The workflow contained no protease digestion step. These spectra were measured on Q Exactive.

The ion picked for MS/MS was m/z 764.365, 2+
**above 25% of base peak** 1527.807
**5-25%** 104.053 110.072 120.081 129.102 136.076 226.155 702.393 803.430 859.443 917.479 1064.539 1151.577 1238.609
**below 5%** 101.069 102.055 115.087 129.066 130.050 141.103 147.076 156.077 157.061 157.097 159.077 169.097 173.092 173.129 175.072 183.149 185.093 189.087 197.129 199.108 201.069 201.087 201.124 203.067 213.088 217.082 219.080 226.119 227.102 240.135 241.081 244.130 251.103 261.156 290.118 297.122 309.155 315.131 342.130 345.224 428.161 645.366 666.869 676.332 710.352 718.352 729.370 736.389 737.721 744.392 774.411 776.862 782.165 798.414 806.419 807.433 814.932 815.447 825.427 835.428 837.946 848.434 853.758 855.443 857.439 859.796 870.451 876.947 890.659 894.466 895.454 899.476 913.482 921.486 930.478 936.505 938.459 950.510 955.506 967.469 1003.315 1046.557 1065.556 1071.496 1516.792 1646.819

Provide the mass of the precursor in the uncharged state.
The calculation (m/z − 1.00728) × 2 returns 1526.715 Da.

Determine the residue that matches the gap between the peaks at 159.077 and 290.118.
The match is methionine (M): gap 131.041, residue mass 131.040.

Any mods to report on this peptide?
No modifications to list.

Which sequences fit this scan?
{"SAMSSFGGTGGGSVRIG": "99%"}

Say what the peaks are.
917.48 is y(11), 1151.58 is y(13), 120.08 is immonium F, 104.05 is immonium M, 1238.61 is y(14), 1064.54 is y(12), 702.39 is y(8), 803.43 is y(9), 159.08 is b(2), 226.12 is int. GSV-H2O, 290.12 is b(3), 244.13 is int. GSV, 899.48 is y(11)-H2O, 1046.56 is y(12)-H2O, 345.22 is y(3), 645.37 is y(7), 676.33 is y(15)-H2O 2+

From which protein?
Keratin, type I cytoskeletal 19 (Krt19, P19001), residues 10 to 26.

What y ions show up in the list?
y3, y7, y8, y9, y11, y12, y13 and y14.

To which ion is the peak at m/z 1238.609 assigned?
What appears at m/z 1238.609 is y(14), namely the last 14 residues (SSFGGTGGGSVRIG), charge 1+.

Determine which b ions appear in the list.
b2 and b3.